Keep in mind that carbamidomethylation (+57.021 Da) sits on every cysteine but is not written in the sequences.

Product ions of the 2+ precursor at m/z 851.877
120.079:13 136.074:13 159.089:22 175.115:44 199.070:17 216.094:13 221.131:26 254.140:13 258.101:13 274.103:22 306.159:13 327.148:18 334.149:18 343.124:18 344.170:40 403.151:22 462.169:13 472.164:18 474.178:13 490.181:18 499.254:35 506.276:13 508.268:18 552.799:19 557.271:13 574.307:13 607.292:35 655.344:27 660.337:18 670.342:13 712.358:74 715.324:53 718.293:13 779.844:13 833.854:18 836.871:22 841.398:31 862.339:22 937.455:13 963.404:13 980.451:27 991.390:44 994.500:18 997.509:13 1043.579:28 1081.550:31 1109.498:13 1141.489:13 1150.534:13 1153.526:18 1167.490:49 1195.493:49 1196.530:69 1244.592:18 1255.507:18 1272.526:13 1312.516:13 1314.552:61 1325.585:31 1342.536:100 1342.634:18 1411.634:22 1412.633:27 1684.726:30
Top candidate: SGESESEREGFFWR - 0.99
PTMs: none | Calculated monoisotopic mass: 1701.7383 Da | Intensity explained: 58% | Backbone bonds with an ion: 11 of 13
Peak assignments:
120.079 13 imm F
136.074 13 none
159.089 22 none
175.115 44 y1
199.070 17 none
216.094 13 none
221.131 26 none
254.140 13 none
258.101 13 none
274.103 22 b3
306.159 13 none
327.148 18 none
334.149 18 none
343.124 18 b4-H2O
344.170 40 y2-NH3
403.151 22 none
462.169 13 none
472.164 18 b5-H2O
474.178 13 none
490.181 18 b5
499.254 35 y7++
506.276 13 none
508.268 18 y3
552.799 19 none
557.271 13 none
574.307 13 none
607.292 35 y9++
655.344 27 y4
660.337 18 none
670.342 13 none
712.358 74 y5
715.324 53 y11++
718.293 13 none
779.844 13 y12++
833.854 18 none
836.871 22 none
841.398 31 y6
862.339 22 b8
937.455 13 none
963.404 13 a9
980.451 27 none
991.390 44 b9
994.500 18 none
997.509 13 y7
1043.579 28 none
1081.550 31 none
1109.498 13 y8-NH3
1141.489 13 none
1150.534 13 none
1153.526 18 none
1167.490 49 a11
1195.493 49 b11
1196.530 69 y9-NH3
1244.592 18 none
1255.507 18 none
1272.526 13 none
1312.516 13 none
1314.552 61 none
1325.585 31 y10-NH3
1342.536 100 b12
1342.634 18 y10
1411.634 22 y11-H2O
1412.633 27 y11-NH3
1684.726 30 none

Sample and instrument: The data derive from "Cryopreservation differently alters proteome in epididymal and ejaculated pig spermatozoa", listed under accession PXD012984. The sample comes from Sus scrofa domesticus. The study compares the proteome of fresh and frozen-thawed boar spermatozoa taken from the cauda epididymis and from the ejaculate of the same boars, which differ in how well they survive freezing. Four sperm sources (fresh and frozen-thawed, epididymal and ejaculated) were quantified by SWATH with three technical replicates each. Conditions of this sample: material: spermatozoa. Digestion: trypsin. The data come from TripleTOF 5600.